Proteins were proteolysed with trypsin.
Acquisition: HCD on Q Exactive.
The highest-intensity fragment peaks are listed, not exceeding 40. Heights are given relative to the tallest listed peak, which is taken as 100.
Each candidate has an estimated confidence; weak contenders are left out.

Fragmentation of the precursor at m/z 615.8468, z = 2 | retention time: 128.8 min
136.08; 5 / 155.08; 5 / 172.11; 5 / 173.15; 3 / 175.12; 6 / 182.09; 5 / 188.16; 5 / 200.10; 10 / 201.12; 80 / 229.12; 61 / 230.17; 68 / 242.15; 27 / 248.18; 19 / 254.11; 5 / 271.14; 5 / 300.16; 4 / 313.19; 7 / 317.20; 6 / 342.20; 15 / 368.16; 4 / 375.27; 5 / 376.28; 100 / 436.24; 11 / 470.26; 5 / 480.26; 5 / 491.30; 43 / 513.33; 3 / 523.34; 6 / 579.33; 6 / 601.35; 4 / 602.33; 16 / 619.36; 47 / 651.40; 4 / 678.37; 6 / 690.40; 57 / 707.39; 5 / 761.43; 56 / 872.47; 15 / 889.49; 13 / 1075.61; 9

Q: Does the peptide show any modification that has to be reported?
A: Affirmative: a TMT 6/10/11-plex tag on K9.

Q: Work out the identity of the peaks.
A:
172.11,int. QA-CO
200.10,int. QA
201.12,a2
229.12,b2
230.17,cleaved tag
242.15,int. LQ
271.14,int. QAA
313.19,int. LQA
342.20,b3
376.28,y1
436.24,y6-H2O++
470.26,b4
491.30,y2
601.35,y3-H2O
602.33,y3-NH3
619.36,y3
690.40,y4
761.43,y5
872.47,y6-NH3
889.49,y6

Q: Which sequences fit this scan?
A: {"DLLQAAQDK(+229.16)": "secure"}

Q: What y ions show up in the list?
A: y1, y2, y3, y4, y5 and y6.

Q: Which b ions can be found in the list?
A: b2, b3 and b4.